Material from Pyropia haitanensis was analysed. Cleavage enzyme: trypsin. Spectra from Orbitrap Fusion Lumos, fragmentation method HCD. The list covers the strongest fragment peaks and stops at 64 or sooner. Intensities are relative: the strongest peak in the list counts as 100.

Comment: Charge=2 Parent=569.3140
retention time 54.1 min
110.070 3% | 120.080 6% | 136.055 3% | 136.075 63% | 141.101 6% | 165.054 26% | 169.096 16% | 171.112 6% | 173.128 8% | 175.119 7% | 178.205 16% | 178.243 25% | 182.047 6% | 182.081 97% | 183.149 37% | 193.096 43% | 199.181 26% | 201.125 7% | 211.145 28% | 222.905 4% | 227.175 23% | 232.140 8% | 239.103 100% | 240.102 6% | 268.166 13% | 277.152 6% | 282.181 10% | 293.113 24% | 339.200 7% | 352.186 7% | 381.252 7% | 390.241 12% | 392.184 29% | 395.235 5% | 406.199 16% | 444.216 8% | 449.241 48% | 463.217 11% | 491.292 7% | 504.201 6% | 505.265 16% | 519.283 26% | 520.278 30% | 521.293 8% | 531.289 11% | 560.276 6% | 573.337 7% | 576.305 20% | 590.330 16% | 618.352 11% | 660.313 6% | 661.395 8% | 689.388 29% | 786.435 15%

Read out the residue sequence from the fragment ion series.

The precursor at m/z 569.3140 with charge 2+ has a neutral mass of 1136.613 Da.

y ladder, read from the C-terminal end, beginning with water plus a proton (19.018):
y1 182.081: +163.063 = Y
y2 239.103: +57.022 = G
y3 352.186: +113.083 = L/I
y4 449.241: +97.055 = P
y5 520.278: +71.037 = A
From the last y ion to the whole peptide (MH+): 617.34 = unidentified residues

From the N-terminus, the b series, with one proton (1.007) as its origin:
b2 227.175: +226.168 = a mass that would fit L/I + L/I
b3 390.241: +163.066 = Y
b4 519.283: +129.042 = E
b5 618.352: +99.069 = V
b6 689.388: +71.036 = A
b7 786.435: +97.047 = P
Delta mass, final b ion to full peptide (MH+ minus water): 333.18 = unidentified residues

From these steps alone: <226.168>YEVAPLGY. L = Leu or Ile.

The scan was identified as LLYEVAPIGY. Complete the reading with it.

Gap 226.168 -> LL (226.168)
The peptide's calculated mass is 1136.612 Da.

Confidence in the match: 99%
Peak identities: y2+ at 239.103, y1+ at 182.081, imm(Y) at 136.075, y4+ at 449.241, int. PI-CO at 183.149, y5+ at 520.278, int. YEV at 392.184, b6+ at 689.388, int. PI at 211.145, b4+ at 519.283, a2+ at 199.181, int. YE at 293.113, b2+ at 227.175, int. LYE at 406.199, int. AP at 169.096, int. LYEV at 505.265, b7+ at 786.435, int. VAP at 268.166, b3+ at 390.241, b5+ at 618.352, int. YEVA at 463.217, int. API at 282.181, a6+ at 661.395, int. APIG at 339.200, y3+ at 352.186, int. VAPI at 381.252, int. AP-CO at 141.101, int. VA at 171.112